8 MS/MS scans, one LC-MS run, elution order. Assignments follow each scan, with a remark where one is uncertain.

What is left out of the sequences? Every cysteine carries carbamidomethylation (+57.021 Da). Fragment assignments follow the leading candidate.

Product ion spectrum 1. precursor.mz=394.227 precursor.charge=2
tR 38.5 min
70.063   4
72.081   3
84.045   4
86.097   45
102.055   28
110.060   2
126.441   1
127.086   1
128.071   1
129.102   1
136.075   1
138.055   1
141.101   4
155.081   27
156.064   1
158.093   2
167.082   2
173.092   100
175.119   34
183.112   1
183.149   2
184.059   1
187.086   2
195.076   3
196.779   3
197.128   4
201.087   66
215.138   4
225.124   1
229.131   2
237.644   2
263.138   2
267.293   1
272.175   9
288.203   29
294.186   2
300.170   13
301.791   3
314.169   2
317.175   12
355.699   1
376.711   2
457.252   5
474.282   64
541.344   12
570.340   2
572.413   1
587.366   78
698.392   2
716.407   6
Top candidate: no reliable match
Measured neutral mass: 786.439 Da

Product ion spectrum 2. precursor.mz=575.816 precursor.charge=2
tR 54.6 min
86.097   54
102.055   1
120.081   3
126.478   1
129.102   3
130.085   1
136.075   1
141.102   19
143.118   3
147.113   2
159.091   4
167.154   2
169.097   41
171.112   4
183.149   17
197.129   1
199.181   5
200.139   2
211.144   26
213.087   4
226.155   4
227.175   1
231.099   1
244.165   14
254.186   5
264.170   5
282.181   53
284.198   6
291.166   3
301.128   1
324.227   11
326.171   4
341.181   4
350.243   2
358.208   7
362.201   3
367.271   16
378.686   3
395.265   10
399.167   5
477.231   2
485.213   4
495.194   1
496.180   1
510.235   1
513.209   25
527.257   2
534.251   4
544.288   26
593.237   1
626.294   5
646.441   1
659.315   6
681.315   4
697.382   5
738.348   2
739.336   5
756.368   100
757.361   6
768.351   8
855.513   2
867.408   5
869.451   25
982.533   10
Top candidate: no reliable match
Measured neutral mass: 1149.617 Da

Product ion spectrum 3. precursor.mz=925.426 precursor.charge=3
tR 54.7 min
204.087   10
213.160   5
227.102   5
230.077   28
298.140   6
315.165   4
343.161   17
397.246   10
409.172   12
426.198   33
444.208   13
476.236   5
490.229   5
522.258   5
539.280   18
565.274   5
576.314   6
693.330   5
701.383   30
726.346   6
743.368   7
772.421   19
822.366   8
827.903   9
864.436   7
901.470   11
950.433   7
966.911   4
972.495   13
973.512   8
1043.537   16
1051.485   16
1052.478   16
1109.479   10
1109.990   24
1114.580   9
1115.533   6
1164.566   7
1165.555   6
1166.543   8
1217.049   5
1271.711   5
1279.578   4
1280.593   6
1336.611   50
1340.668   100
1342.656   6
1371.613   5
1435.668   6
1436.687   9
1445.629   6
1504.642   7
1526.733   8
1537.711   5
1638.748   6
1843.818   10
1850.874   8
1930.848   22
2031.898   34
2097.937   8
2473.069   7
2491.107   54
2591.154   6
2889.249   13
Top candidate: unknown
Measured neutral mass: 2773.256 Da
Seems to contain ions of: DNLTLWTSSDNGEPEAAAEAPKAEEK (3+, m/z 925.10): b2 = 230.077 | b3 = 343.161 | b4 = 444.208 | y4 = 476.236 | y6 = 701.383 | b6 = 743.368 | y7 = 772.421 | y9 = 972.495 | y10 = 1043.537 | y11 = 1114.580 | y13 = 1340.668 | y15 = 1526.733

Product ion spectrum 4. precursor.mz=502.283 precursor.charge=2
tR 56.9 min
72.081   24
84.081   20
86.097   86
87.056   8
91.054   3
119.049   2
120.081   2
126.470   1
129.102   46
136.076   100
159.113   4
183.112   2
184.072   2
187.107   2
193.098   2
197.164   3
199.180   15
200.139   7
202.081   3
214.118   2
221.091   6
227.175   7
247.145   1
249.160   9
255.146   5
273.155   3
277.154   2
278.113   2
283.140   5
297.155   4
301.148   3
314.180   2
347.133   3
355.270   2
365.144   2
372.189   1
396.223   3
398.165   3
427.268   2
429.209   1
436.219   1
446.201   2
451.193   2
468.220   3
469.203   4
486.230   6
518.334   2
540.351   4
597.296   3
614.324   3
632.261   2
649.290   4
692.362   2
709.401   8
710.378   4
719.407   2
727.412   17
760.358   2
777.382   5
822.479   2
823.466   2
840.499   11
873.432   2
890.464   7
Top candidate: unidentified
Measured neutral mass: 1002.551 Da

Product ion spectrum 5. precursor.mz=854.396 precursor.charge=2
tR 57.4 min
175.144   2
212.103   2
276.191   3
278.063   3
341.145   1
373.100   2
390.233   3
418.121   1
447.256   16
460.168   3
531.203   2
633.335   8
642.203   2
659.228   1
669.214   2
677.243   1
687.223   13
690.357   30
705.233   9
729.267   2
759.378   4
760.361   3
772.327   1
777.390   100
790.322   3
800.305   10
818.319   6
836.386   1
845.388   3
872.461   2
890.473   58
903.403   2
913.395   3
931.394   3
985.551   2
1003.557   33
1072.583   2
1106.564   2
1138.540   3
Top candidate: unassigned
Measured neutral mass: 1706.777 Da

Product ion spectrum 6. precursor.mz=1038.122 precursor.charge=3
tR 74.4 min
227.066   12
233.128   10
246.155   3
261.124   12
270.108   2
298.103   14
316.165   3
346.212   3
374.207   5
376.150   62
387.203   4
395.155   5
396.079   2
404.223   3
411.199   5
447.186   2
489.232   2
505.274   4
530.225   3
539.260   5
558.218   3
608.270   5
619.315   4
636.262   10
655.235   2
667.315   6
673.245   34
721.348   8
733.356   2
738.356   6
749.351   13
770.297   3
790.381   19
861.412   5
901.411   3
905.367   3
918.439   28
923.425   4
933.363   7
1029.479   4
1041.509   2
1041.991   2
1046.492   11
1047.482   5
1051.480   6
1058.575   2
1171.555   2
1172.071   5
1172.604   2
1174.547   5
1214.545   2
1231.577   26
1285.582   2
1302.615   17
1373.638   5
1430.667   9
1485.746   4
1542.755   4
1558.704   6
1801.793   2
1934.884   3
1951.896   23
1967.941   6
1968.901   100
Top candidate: no reliable match
Measured neutral mass: 3111.344 Da

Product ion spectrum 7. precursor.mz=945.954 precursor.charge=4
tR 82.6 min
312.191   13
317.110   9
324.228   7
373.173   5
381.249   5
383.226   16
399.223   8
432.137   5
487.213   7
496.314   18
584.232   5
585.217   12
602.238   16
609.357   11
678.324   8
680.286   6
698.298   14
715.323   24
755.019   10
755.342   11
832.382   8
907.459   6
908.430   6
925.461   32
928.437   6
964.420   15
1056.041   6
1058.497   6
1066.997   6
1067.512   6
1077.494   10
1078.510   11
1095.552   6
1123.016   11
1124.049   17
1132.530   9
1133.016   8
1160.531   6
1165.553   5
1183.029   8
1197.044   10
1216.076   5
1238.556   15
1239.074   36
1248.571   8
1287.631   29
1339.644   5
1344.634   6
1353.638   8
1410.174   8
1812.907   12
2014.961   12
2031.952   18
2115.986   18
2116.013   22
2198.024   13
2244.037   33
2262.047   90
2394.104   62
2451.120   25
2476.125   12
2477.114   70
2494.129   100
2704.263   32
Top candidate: no confident match
Measured neutral mass: 3779.787 Da

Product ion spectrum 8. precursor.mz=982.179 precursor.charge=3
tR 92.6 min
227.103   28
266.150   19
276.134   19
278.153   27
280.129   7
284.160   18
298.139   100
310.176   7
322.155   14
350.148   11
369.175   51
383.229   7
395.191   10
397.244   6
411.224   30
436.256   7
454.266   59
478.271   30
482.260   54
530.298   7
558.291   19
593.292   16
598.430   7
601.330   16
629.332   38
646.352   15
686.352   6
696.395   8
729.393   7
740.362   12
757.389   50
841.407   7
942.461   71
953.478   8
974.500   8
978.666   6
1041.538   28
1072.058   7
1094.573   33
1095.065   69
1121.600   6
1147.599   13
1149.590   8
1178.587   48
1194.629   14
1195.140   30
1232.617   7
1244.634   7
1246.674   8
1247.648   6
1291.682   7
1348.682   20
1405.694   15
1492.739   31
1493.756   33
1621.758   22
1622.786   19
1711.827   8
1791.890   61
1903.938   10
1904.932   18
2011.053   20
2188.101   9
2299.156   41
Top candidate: no peptide assigned
Measured neutral mass: 2943.515 Da

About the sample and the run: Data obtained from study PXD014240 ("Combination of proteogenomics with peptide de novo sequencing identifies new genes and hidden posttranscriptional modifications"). The sample derives from Sordaria macrospora. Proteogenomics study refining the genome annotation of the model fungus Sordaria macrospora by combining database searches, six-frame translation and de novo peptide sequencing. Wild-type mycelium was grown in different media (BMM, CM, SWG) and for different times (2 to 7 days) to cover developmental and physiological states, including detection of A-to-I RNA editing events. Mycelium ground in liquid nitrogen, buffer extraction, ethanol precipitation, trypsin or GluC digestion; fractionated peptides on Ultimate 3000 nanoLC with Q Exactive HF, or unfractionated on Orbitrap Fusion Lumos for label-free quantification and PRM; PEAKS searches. Recorded for this sample: strain: R19027 (wild type); genotype: wild type; genome: PRJNA391581; material: mycelium; time: 7 days; medium: BMM liquid medium; method: trypsin digestion, pH 8. The proteins underwent trypsin digestion.